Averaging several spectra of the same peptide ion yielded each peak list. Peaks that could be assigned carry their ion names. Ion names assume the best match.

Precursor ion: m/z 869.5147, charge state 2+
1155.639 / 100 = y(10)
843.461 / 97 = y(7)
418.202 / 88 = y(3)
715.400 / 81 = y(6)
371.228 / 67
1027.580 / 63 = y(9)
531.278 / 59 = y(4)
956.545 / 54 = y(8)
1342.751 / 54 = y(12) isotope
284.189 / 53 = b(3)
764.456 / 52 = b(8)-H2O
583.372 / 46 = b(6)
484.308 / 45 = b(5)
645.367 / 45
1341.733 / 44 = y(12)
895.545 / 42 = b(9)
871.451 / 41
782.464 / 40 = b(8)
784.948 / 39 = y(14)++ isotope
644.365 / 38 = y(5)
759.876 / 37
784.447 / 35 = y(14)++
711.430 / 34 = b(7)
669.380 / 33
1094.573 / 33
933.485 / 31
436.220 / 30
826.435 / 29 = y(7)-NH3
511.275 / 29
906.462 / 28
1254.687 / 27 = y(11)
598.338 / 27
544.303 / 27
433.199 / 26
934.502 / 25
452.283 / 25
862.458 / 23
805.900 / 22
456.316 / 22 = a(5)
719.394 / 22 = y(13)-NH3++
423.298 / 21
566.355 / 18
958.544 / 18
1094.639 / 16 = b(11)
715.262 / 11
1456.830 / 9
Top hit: GLLLSVQAIQALLENR (99%)
Modifications: none; Molecular formula: C77H136N22O23; Calculated monoisotopic mass: 1737.0149 Da; Bond coverage: 12 of 15

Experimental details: The sample was sourced from Zea mays. Fragmentation mode: CID.